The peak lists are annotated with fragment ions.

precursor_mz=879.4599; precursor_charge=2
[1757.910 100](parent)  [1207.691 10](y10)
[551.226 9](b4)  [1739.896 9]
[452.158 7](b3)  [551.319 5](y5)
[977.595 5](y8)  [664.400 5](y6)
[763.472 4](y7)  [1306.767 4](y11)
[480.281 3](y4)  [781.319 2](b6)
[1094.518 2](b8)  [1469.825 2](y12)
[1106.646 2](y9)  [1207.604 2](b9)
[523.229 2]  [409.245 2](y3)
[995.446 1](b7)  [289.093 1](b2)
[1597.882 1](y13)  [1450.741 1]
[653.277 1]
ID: C(+57.02)QYVTEK(+86.04)VLAAVYK
Assignment confidence: highly likely, 90%
Other contenders: none in contention
Modified residues: carbamidomethylation on C1 and hydroxyisobutyrylation on K7 | Molecular formula: C80H128N18O24S | Theoretical neutral mass: 1756.9070 Da | Mass error: -1.0 ppm | Matched intensity: 93% | Backbone bonds with an ion: 11 of 13 | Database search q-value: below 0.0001 | Precursor neutral mass: 1756.905 Da | Residues the ladder does not order: V12-K14

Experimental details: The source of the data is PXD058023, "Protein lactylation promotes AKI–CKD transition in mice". The analysed material came from Mus musculus. Kidney tissue ground in liquid nitrogen and lysed in 8 M urea with deacetylase inhibitors (NAM, TSA). Proteins reduced with DTT, alkylated with iodoacetamide and digested with trypsin. Lactyl-lysine peptides enriched, analysed by LC-MS/MS on a timsTOF Pro. Conditions of this sample: material: kidney. Protease: trypsin. Source instrument: timsTOF Pro. The peak lists were processed by MaxQuant, which moves fragments of known charge to their 1+ m/z.